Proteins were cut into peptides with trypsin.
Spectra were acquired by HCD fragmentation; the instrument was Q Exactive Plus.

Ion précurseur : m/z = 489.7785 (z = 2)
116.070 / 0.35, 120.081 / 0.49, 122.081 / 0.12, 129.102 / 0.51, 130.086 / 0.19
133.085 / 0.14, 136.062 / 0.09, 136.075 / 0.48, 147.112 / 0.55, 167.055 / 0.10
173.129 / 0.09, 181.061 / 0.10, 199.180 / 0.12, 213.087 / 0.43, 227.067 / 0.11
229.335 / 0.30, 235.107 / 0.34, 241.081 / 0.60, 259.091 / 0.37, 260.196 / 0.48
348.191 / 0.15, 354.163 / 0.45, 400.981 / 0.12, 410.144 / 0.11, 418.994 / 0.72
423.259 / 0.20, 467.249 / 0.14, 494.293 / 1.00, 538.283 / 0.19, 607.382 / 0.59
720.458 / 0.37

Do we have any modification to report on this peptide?
Yes, the peptide carries acetylation on the N-terminus.

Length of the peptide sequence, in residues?
Peptide length = 8 residues.

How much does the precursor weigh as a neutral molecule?
By the relation M = (m/z − 1.00728) × 2, M is 977.542 Da.

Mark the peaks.
147.11,y1
260.20,y2
423.26,y3
607.38,y5
720.46,y6
259.09,b2
129.10,y1-H2O
130.09,y1-NH3
241.08,b2-H2O
354.16,b3-H2O
538.28,b5-H2O
348.19,internal-AIY
136.08,imm. Y

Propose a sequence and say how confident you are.
- (+42.01)-SEIAIYIK [99%]

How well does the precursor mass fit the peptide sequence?
Theoretical m/z 489.7790; mass error -0.9 ppm.

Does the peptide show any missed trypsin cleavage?
No, none.

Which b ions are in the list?
b2.

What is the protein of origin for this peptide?
Uncharacterized protein (ERS013165_03128, A0A655YKW5), residues 2 to 9.